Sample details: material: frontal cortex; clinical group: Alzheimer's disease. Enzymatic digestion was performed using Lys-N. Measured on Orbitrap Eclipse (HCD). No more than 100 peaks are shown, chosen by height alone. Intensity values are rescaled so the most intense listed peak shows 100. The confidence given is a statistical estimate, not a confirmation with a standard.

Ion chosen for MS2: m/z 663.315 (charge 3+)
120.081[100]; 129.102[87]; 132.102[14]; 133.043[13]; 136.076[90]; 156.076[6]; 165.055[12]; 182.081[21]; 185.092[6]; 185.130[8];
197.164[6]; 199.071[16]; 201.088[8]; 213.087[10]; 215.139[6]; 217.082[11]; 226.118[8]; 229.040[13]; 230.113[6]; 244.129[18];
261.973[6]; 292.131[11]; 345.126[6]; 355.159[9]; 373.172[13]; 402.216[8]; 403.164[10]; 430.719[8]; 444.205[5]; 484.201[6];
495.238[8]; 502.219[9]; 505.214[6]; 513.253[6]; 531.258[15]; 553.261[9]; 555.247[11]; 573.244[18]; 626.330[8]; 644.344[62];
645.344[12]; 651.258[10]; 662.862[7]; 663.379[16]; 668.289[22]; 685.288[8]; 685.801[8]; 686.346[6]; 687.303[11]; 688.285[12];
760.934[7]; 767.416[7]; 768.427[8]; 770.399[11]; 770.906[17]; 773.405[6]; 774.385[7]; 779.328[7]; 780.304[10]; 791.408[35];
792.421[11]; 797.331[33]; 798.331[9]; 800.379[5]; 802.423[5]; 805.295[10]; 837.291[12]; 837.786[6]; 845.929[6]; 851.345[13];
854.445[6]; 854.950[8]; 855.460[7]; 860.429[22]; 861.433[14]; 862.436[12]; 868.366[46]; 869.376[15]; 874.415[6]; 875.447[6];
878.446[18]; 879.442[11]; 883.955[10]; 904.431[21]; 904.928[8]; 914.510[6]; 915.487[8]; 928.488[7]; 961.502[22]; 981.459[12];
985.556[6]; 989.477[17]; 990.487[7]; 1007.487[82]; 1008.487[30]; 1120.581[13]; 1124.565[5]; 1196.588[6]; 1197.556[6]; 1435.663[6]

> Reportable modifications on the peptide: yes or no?
Yes: carbamidomethylation on C2.

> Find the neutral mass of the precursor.
It is 1986.923 Da, since (m/z − 1.00728) × 3 gives that value.

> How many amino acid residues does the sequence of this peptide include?
It contains 16 residues.

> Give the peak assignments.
[(182.081, "y_1 +Y"), (553.261, "y_4 +KEN"), (668.289, "y_5 +D"), (797.331, "y_6 +E"), (868.366, "y_7 +A"), (981.459, "y_8 +L"), (402.216, "b_3 +KC[Carbamidomethyl]L"), (531.258, "b_4 +E"), (644.344, "b_5 +L"), (791.408, "b_6 +F"), (878.446, "b_7 +S"), (1007.487, "b_8 +E"), (1120.581, "b_9 +L"), (1435.663, "b_12 +AED"), (651.258, "y_5-17"), (779.328, "y_6-18"), (780.304, "y_6-17"), (851.345, "y_7-17"), (513.253, "b_4-18"), (626.330, "b_5-18"), (773.405, "b_6-18"), (774.385, "b_6-17"), (860.429, "b_7-18"), (430.719, "b_7-18^2"), (989.477, "b_8-18"), (495.238, "b_8-18^2"), (185.130, "int(LA)"), (199.071, "int(SE-18)"), (201.088, "int(AE)"), (217.082, "int(SE)"), (244.129, "int(DK)"), (355.159, "int(EDK-18)"), (373.172, "int(EDK)"), (403.164, "int(C[Carbamidomethyl]LE)"), (120.081, "imm F"), (133.043, "imm C(cam)"), (136.076, "imm Y"), (645.344, "b_5 isotope"), (798.331, "y_6 isotope"), (861.433, "b_7-18 isotope"), (862.436, "b_7-18 2nd isotope"), (869.376, "y_7 isotope"), (879.442, "b_7 isotope"), (990.487, "b_8-18 isotope"), (1008.487, "b_8 isotope")]

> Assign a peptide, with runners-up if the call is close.
KC[Carbamidomethyl]LELFSELAEDKENY (prob. 0.99)

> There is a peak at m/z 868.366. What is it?
m/z 868.366 is assigned as y_7, that is, the last 7 residues (AEDKENY), charge 1+.

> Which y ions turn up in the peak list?
y1, y4, y5, y6, y7 and y8.

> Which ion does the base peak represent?
The ion imm F accounts for m/z 120.081: the immonium ion of phenylalanine.